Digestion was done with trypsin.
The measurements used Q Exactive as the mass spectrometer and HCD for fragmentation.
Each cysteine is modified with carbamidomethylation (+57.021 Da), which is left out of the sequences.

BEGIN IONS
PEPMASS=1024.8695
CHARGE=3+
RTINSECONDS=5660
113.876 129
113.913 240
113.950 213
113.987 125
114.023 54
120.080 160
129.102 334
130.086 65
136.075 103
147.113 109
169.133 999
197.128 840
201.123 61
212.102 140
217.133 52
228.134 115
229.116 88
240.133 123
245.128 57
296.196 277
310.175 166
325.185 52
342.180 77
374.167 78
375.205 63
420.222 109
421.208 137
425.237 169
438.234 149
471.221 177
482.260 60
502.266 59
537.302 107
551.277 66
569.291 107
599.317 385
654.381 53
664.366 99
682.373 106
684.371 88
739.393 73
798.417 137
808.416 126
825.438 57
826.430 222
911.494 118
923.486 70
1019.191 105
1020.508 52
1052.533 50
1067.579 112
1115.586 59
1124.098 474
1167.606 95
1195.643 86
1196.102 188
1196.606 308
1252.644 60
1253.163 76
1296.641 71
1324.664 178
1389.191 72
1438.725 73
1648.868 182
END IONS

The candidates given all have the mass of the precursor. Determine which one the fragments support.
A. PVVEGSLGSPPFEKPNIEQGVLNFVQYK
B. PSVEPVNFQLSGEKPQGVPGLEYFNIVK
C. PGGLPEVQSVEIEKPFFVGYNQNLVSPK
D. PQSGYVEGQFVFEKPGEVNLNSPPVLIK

Final answer: A, PVVEGSLGSPPFEKPNIEQGVLNFVQYK. Tally of matched b and y ions: 26 for A, 1 for B, 4 for C and 1 for D.

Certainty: 99%
Labelled peaks:
mz,ion
147.11,y1
310.18,y2
438.23,y3
537.30,y4
684.37,y5
798.42,y6
911.49,y7
1067.58,y9
1195.64,y10
1648.87,y14
1124.10,y19 2+
1196.10,y21 2+
1252.64,y22 2+
1389.19,y25 2+
1438.73,y26 2+
197.13,b2
296.20,b3
425.24,b4
482.26,b5
569.29,b6
682.37,b7
739.39,b8
826.43,b9
923.49,b10
1167.61,b12
1296.64,b13
129.10,y1-H2O
130.09,y1-NH3
420.22,y3-H2O
421.21,y3-NH3
1115.59,y19-NH3 2+
551.28,b6-H2O
664.37,b7-H2O
808.42,b9-H2O
169.13,a2
654.38,a7
1019.19,precursor-NH3 3+
201.12,internal SL
212.10,internal PN
217.13,internal PF-CO
228.13,internal NI
229.12,internal VE
245.13,internal PF
325.19,internal PNI
342.18,internal PPF
374.17,internal PFE
471.22,internal PPFE
502.27,internal PFEK
599.32,internal PPFEK
120.08,immonium F
136.08,immonium Y
1196.61,y21 2+ iso1